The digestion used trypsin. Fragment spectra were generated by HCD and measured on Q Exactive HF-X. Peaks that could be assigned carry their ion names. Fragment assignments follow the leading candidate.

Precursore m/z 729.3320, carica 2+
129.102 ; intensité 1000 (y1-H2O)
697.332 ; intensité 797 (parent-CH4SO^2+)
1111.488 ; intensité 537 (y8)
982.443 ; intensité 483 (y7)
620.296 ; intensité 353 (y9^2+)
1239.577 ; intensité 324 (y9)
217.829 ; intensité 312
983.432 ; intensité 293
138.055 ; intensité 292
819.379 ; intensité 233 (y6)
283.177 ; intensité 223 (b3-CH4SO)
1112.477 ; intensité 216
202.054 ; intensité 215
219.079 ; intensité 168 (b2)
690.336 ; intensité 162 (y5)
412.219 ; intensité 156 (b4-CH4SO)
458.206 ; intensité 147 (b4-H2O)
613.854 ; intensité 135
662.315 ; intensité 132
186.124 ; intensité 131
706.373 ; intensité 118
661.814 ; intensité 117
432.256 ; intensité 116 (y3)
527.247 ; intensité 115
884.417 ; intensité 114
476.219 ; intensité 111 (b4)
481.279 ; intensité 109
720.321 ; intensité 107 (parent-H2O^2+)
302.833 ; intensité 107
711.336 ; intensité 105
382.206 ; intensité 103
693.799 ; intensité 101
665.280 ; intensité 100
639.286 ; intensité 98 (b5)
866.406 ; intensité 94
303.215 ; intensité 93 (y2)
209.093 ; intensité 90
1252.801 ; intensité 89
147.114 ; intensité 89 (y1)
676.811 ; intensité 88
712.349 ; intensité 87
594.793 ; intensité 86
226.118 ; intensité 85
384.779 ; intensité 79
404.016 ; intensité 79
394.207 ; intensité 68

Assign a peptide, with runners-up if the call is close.
AM(ox)KEYEEEERK
Assignment confidence: confident

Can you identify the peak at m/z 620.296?
That's y9^2+ at m/z 620.296, in other words the last 9 residues (KEYEEEERK), charge 2+.

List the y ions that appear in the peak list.
y1, y2, y3, y5, y6, y7, y8 and y9.

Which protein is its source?
Hsp90 co-chaperone Cdc37 (Cdc37, Q61081), residues 275 to 285.

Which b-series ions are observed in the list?
b2, b4 and b5.